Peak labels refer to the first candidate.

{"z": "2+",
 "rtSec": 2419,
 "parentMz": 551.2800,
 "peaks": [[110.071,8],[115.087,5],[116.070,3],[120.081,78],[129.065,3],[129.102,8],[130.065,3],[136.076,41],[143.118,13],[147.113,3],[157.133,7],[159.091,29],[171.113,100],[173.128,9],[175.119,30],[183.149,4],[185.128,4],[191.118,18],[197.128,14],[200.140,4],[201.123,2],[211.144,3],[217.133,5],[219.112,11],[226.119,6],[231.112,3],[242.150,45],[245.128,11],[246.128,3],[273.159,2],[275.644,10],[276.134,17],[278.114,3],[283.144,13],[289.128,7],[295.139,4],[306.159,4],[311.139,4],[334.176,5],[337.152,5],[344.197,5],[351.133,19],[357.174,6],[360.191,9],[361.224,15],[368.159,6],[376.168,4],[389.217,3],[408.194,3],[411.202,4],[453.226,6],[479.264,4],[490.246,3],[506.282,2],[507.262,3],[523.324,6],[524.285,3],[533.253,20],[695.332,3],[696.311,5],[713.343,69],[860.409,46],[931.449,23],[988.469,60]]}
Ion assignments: {"120.081": "imm. F", "129.065": "int(GA)", "136.076": "imm. Y", "143.118": "a2", "171.113": "b2", "175.119": "y1", "191.118": "int(AF-28)", "217.133": "int(PF-28)", "219.112": "int(AF)", "242.150": "b3", "245.128": "int(PF)", "275.644": "y4^2+", "276.134": "int(GAF)", "283.144": "int(FY-28)", "306.159": "y2", "311.139": "int(FY)", "357.174": "y5^2+", "361.224": "a4", "376.168": "int(PFM)", "389.217": "b4", "408.194": "int(FYP)", "453.226": "y3", "533.253": "y4-17", "696.311": "y5-17", "713.343": "y5", "860.409": "y6", "931.449": "y7", "988.469": "y8"}
Suggested sequence: LGAFYPFMR
Confidence: firm, 99%
Not ruled out: -
Mods: none
Cleavages seen: 8 of 8
Taxon: Homo sapiens
Stretches of unproven order: none

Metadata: Source organism: Homo sapiens. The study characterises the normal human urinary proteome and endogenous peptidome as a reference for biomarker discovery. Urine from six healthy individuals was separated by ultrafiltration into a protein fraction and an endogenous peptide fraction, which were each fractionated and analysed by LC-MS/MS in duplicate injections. Frag. method: HCD.